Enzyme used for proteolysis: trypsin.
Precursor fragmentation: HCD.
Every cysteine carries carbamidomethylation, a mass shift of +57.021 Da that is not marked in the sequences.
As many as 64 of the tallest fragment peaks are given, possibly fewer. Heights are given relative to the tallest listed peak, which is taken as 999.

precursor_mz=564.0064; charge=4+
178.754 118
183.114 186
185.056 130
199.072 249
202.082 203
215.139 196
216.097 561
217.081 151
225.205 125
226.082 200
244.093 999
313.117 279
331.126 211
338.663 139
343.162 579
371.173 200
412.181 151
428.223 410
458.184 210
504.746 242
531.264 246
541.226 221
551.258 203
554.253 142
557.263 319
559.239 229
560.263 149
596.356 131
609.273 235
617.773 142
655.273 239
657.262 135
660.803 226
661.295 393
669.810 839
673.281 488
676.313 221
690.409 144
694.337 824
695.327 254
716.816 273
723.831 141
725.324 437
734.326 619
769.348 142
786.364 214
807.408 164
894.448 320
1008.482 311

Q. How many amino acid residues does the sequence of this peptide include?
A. Residue count: 20.

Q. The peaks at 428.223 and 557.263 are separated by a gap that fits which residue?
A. The residue mass of glutamate (E) is 129.043, which matches the gap of 129.040.

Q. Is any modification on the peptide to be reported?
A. None to report.

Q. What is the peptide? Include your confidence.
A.
  NEVDTNIESNENSIHESGHK - 0.99

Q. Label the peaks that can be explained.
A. 199.072 [int DT-H2O]; 202.082 [int SN]; 216.097 [a2]; 217.081 [int DT]; 226.082 [b2-H2O]; 244.093 [b2]; 313.117 [int DTN-H2O]; 331.126 [int DTN]; 338.663 [y6-H2O++]; 343.162 [b3]; 428.223 [y4]; 458.184 [b4]; 504.746 [y9++]; 541.226 [b5-H2O]; 557.263 [y5]; 559.239 [b5]; 560.263 [y10-H2O++]; 617.773 [y11-NH3++]; 655.273 [b6-H2O]; 660.803 [y12-H2O++]; 661.295 [y12-NH3++]; 669.810 [y12++]; 673.281 [b6]; 676.313 [y6-H2O]; 694.337 [y6]; 725.324 [y13-H2O++]; 734.326 [y13++]; 769.348 [b7-NH3]; 786.364 [b7]; 807.408 [y7]; 894.448 [y8]; 1008.482 [y9]